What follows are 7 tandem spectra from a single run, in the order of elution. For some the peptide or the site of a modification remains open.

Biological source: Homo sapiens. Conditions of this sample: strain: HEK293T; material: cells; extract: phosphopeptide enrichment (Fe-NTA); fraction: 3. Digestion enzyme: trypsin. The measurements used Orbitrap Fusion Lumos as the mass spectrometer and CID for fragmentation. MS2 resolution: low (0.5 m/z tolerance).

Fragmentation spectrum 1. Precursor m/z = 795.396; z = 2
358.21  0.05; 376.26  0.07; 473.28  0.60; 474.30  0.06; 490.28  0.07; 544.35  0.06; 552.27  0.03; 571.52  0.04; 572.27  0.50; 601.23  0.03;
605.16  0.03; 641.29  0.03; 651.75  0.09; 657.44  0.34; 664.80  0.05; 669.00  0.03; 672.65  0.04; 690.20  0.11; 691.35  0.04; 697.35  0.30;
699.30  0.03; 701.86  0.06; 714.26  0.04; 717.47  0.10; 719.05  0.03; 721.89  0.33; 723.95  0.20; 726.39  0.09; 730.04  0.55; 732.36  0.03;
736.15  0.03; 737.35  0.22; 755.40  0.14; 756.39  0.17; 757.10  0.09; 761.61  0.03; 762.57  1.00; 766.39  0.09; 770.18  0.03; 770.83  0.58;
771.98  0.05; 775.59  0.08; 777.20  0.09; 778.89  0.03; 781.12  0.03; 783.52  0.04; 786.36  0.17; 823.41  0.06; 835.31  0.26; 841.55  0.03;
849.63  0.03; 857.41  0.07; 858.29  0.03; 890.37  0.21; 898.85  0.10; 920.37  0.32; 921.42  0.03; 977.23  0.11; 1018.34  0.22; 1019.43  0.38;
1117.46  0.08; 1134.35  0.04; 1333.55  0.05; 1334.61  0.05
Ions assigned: y4+ or b2+ = 473.28 | b3+ = 572.27 | y10-H3PO4+ or b8-H3PO4+ = 1019.43 | y6+ = 657.44 | y9-H3PO4+ = 920.37 | b6-H3PO4+ = 835.31 | y9+ = 1018.34 | parent-H2O++ = 786.36 | y7-H3PO4+ = 726.39 | b5+ = 766.39 | y8-H3PO4+ = 823.41 | a3+ = 544.35 | b1+ = 358.21 | a4+ = 641.29
Candidates, best first: {"[+229.1629]-QDVPPS[+79.9663]PSQVAR": 0.85, "[+229.1629]-QDVPPSPS[+79.9663]QVAR": 0.10}
The peaks do not settle the modification site.
Modified residues: a TMT 6/10/11-plex tag on the N-terminus and phosphorylation on S6
Monoisotopic mass: 1588.7813 Da
Intensity explained: 35%
Protein: Partitioning defective 3 homolog (PARD3, Q8TEW0)
Observed mass: 1588.777 Da
Order taken from the database: D2-V3, P7-R12

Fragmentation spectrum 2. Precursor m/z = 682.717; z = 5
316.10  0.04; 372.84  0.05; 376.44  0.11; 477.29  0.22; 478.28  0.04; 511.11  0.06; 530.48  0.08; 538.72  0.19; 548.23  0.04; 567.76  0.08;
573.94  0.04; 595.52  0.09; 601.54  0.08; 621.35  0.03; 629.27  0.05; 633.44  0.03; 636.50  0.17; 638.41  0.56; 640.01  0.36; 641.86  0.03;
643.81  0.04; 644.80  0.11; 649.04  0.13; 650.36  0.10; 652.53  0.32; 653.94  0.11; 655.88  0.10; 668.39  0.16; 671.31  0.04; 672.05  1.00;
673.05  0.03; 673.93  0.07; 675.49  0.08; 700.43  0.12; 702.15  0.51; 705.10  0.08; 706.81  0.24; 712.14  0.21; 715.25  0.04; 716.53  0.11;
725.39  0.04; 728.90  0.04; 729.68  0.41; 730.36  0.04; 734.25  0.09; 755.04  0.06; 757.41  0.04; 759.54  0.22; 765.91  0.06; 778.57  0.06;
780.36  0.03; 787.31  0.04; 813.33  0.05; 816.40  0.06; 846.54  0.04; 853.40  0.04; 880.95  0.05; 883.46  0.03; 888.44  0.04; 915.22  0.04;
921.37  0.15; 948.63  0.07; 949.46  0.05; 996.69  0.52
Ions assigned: b10++ = 638.41 | b18+++ = 702.15 | y2+ = 477.29 | b23+++ = 921.37 | y1+ = 376.44 | y9++ = 653.94 | b13++ = 765.91 | b14++ = 816.40 | b4+ = 629.27 | y2+ 13C = 478.28 | y3+ = 548.23
Candidates, best first: {"[+229.1629]-RGEGDAPFSEPGTTSTQRPS[+79.9663]S[+79.9663]PETATK[+229.1629]": 0.35, "[+229.1629]-RGEGDAPFSEPGTTS[+79.9663]TQRPSS[+79.9663]PETATK[+229.1629]": 0.25, "[+229.1629]-RGEGDAPFSEPGTTST[+79.9663]QRPSS[+79.9663]PETATK[+229.1629]": 0.10, "[+229.1629]-RGEGDAPFSEPGTTSTQRPSS[+79.9663]PET[+79.9663]ATK[+229.1629]": 0.10, "none of these": 0.20}
The peaks do not settle the modification site.
Observed mass: 3408.549 Da

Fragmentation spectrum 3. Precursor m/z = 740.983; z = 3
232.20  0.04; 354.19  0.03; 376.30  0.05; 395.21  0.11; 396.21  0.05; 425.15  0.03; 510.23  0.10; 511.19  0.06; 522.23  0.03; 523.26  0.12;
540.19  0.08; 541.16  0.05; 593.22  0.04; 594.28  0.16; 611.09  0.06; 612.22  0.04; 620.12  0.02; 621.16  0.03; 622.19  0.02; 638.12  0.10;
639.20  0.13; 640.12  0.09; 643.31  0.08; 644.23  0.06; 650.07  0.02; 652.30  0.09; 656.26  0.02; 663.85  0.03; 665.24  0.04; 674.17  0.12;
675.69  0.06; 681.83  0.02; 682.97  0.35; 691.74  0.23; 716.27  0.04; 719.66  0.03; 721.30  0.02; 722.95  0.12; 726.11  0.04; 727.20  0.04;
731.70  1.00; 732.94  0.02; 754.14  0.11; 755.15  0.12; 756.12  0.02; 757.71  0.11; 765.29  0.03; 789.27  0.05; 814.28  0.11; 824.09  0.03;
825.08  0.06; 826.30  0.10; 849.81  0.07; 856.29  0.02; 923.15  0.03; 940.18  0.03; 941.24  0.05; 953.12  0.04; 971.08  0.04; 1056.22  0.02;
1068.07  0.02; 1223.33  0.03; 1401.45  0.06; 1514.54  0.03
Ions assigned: y3+ = 594.28 | y2+ = 523.26 | b10++ = 757.71 | b11++ = 814.28 | b9-H3PO4++ = 652.30 | b12++ = 849.81 | b9+ = 1401.45 | y1+ = 376.30 | b2+ = 522.23 | b11-H3PO4++ = 765.29 | b10+ = 1514.54
Candidates, best first: {"[+229.1629]-EYDS[+79.9663]GDT[+79.9663]DEIIAM[+15.9949]K[+229.1629]": 0.60, "[+229.1629]-EY[+79.9663]DS[+79.9663]GDTDEIIAM[+15.9949]K[+229.1629]": 0.25, "none of these": 0.15}
The peaks do not settle the modification site.
Protein: Nucleolar protein 8 (NOL8, Q76FK4)
Observed mass: 2219.927 Da

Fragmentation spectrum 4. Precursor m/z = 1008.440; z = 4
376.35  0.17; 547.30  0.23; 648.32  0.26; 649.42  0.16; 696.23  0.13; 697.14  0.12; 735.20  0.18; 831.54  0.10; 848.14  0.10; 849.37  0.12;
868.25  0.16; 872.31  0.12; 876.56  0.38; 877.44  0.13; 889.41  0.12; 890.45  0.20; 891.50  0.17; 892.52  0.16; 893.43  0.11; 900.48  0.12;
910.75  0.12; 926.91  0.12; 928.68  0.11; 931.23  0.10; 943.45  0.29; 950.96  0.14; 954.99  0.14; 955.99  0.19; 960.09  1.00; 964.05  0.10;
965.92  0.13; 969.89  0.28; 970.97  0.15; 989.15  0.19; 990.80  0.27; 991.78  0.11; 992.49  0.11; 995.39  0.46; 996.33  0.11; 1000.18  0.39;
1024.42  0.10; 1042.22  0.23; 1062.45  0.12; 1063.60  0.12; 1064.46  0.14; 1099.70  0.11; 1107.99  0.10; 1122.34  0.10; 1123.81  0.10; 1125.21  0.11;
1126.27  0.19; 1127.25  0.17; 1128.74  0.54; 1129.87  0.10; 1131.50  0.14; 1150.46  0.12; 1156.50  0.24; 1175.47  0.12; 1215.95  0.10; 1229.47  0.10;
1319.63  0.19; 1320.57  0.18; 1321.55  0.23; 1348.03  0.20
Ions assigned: y12++ = 876.56 | y4+ = 648.32 | y15++ = 1042.22 | y3+ = 547.30 | y10-H2O+ = 1319.63 | y5+ = 735.20 | y10-H2O+ 13C = 1320.57 | y1+ = 376.35 | b9-H3PO4+ or b18-H2O++ = 1131.50 | b6+ = 872.31 | y6+ = 849.37 | b9+ = 1229.47
Candidates, best first: {"[+229.1629]-GGT[+79.9663]MTDLDEQEDESMETTGK[+229.1629]DEDENSTGNK[+229.1629]": 0.50, "[+229.1629]-GGTMT[+79.9663]DLDEQEDESMETTGK[+229.1629]DEDENSTGNK[+229.1629]": 0.45}
The peaks do not settle the modification site.
Protein: SWI/SNF complex subunit SMARCC2 (SMARCC2, Q8TAQ2)
Observed mass: 4029.731 Da

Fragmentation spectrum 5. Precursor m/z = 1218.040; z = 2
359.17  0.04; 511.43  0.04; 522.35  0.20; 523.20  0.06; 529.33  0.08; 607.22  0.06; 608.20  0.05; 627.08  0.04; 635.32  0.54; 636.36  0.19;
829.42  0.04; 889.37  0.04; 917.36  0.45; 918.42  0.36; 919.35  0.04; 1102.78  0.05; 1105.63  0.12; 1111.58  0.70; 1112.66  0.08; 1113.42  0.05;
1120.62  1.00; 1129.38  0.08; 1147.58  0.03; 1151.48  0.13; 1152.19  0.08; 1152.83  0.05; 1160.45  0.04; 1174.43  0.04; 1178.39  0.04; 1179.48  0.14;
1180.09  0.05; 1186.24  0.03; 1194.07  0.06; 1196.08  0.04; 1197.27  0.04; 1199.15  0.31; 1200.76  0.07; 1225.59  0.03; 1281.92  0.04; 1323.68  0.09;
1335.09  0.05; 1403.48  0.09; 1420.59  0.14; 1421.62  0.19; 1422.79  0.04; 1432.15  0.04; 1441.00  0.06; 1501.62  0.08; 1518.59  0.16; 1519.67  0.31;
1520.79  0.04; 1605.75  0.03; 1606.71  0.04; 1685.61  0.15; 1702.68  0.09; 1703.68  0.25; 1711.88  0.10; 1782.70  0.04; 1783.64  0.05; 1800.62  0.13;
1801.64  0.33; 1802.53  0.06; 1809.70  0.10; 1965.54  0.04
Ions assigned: b8+ = 1111.58 | b3+ = 635.32 | b6+ = 917.36 | b11+ = 1519.67 | y15+ = 1703.68 | b2+ = 522.35 | b3+ 13C = 636.36 | y12+ or b11-H3PO4+ = 1421.62 | y13+ = 1518.59 | y15-H2O+ = 1685.61 | y13-H3PO4+ = 1420.59 | y16+ = 1800.62 | y12-H2O+ = 1403.48 | y16-H3PO4+ = 1702.68 | y12-H3PO4+ = 1323.68 | b8+ 13C = 1112.66 | y5-H3PO4+ = 529.33 | a3+ = 607.22 | y16-NH3+ = 1783.64 | y7+ = 829.42 | b1+ = 359.17 | b11+ 13C = 1520.79 | y5+ = 627.08 | y16-H2O+ = 1782.70 | b12+ = 1606.71 | a6+ = 889.37 | y15-H3PO4+ = 1605.75
Candidates, best first: {"[+229.1629]-EYIPGQPPLS[+79.9663]QSSDSS[+79.9663]PTR": 0.50, "[+229.1629]-EYIPGQPPLSQS[+79.9663]SDSS[+79.9663]PTR": 0.20, "[+229.1629]-EYIPGQPPLS[+79.9663]QSSDS[+79.9663]SPTR": 0.10, "[+229.1629]-EYIPGQPPLS[+79.9663]QSSDSSPT[+79.9663]R": 0.05, "none of these": 0.15}
The peaks do not settle the modification site.
Protein: Bifunctional glutamate/proline--tRNA ligase (EPRS1, P07814)
Observed mass: 2434.065 Da

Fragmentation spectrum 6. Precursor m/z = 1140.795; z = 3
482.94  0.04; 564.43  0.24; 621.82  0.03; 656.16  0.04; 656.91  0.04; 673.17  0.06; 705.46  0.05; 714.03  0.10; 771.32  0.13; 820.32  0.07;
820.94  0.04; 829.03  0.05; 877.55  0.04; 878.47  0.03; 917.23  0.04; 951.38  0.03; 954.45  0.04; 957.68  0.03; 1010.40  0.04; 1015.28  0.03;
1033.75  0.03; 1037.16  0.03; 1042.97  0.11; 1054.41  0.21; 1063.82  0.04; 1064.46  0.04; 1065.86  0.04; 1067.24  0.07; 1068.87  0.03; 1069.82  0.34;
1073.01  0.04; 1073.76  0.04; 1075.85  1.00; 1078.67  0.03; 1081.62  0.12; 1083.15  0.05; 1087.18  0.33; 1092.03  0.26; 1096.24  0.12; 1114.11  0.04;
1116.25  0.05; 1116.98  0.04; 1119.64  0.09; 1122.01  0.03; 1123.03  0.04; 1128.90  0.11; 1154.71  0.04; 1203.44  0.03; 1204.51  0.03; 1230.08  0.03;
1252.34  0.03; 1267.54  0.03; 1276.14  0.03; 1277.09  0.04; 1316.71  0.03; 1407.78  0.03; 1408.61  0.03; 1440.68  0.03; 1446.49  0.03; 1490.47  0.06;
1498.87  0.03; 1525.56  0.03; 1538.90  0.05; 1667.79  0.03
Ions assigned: y6++ = 564.43 | b5+ = 771.32 | y9-H3PO4++ = 714.03 | b5-H3PO4+ = 673.17 | y8++ = 705.46 | y11-H3PO4++ = 829.03 | b4+ = 656.16 | y16-H3PO4++ = 1154.71 | b7-H3PO4+ = 917.23 | b7+ = 1015.28 | y16++ = 1203.44
Candidates, best first: {"[+229.1629]-DS[+79.9663]GSDEDFLM[+15.9949]EDDDDS[+79.9663]DYGSSK[+229.1629]K[+229.1629]": 0.45, "[+229.1629]-DSGS[+79.9663]DEDFLM[+15.9949]EDDDDS[+79.9663]DYGSSK[+229.1629]K[+229.1629]": 0.40, "none of these": 0.15}
The peaks do not settle the modification site.
Protein: Nuclear ubiquitous casein and cyclin-dependent kinase substrate 1 (NUCKS1, Q9H1E3)
Observed mass: 3419.363 Da

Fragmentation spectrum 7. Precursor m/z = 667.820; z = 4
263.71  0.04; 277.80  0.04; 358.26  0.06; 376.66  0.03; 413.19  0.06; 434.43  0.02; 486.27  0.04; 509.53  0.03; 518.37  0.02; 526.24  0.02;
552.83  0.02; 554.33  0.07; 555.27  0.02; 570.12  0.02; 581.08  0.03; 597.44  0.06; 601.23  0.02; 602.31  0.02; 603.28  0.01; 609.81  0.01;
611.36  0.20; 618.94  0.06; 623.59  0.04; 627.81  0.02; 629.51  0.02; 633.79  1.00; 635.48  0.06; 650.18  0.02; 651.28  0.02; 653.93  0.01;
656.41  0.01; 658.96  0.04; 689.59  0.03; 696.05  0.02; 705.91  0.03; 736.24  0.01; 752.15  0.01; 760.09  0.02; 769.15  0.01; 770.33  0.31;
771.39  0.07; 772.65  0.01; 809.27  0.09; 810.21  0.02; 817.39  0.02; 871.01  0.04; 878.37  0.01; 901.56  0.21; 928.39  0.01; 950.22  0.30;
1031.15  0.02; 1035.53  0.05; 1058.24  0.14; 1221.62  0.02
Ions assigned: y17+++ = 633.79 | b5+ = 770.33 | y17++ = 950.22 | y16++ = 901.56 | y19++ = 1058.24 | y14-NH3++ = 809.27 | b3+ = 554.33 | b5+ 13C = 771.39 | y11-H3PO4++ = 597.44 | b1+ = 358.26 | y4+ = 486.27 | y12++ = 696.05
Candidates, best first: {"[+229.1629]-QPVSEPPADQVASDMPHS[+79.9663]PTLR": 0.95}
Modified residues: a TMT 6/10/11-plex tag on the N-terminus and phosphorylation on S18
Monoisotopic mass: 2667.2567 Da
Intensity explained: 66%
Protein: BCL-6 corepressor (BCOR, Q6W2J9)
Observed mass: 2667.251 Da
Order taken from the database: P2-V3, S4-E5, P7-Q10, V11-S18, P19-R22